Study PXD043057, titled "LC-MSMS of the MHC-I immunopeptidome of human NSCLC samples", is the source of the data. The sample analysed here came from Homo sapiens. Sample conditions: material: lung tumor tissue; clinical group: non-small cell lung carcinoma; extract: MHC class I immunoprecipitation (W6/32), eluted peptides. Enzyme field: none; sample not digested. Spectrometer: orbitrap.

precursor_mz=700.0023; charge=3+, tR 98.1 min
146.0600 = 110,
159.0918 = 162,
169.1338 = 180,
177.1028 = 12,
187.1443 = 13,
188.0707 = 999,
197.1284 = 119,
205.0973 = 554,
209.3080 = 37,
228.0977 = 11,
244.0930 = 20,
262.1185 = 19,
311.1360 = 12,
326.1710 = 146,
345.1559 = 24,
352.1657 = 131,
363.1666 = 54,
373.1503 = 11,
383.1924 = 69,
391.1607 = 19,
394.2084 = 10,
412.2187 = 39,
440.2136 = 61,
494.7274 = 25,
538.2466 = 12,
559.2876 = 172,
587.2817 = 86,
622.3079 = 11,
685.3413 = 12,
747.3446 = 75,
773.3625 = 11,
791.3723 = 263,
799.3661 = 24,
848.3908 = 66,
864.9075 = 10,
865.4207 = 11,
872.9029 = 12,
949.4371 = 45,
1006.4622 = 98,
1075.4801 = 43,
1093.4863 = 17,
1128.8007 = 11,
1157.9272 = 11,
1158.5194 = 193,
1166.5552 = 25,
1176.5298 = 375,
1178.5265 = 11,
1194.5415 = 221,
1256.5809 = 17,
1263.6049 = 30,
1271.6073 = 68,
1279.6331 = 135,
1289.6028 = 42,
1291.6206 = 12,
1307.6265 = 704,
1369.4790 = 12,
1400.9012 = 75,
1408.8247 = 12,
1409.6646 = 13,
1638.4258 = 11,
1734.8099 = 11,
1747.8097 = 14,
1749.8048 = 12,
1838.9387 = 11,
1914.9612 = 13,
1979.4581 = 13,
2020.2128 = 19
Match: LSDRSGMTTGSTLPVEGGFW (99%)
Error: +0.7 ppm
Share of listed intensity explained: 65%
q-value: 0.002
Organism: Homo sapiens
Observed mass: 2096.985 Da
Residues the ladder does not order: L1-S5, G6-M7, P14-G18
Assigned peaks: [(1307.6265, "b13+"), (205.0973, "y1+"), (1176.5298, "b12-H2O+"), (791.3723, "y7+"), (1194.5415, "b12+"), (169.1338, "int. PV-CO"), (559.2876, "b5+"), (159.0918, "imm W"), (326.1710, "int. PVE"), (1279.6331, "a13+"), (352.1657, "y2+"), (197.1284, "int. PV"), (1006.4622, "b10+"), (587.2817, "int. PVEGGF"), (747.3446, "b7+"), (383.1924, "int. PVEG"), (848.3908, "b8+"), (440.2136, "int. PVEGG"), (949.4371, "b9+"), (1075.4801, "b11-H2O+"), (494.7274, "b10-H2O++"), (244.0930, "int. EGG"), (391.1607, "int. EGGF"), (262.1185, "int. GGF"), (1093.4863, "b11+"), (538.2466, "b11-H2O++"), (773.3625, "y7-H2O+"), (864.9075, "b18-H2O++")]